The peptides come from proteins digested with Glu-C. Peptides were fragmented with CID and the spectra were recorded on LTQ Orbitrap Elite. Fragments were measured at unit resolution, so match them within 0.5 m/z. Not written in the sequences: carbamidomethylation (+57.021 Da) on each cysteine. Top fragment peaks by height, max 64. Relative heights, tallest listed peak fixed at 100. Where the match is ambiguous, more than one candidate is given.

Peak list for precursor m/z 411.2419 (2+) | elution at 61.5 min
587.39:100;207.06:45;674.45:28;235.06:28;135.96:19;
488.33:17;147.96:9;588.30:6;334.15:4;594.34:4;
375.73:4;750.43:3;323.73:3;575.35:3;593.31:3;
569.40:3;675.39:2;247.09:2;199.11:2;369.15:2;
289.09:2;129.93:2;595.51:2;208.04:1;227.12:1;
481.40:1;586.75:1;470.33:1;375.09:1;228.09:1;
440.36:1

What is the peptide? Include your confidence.
1. AYVKLVE 99%

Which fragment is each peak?
135.96	immonium Y
147.96	y1
207.06	a2
235.06	b2
247.09	y2
334.15	b3
375.73	y6^2+
488.33	y4
569.40	y5-H2O
575.35	b5
587.39	y5
588.30	y5 isotope
674.45	b6
675.39	b6 isotope
750.43	y6

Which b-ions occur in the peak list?
b2, b3, b5 and b6.

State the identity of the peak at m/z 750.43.
The peak at m/z 750.43 is y6: the last 6 residues (YVKLVE), charge 1+.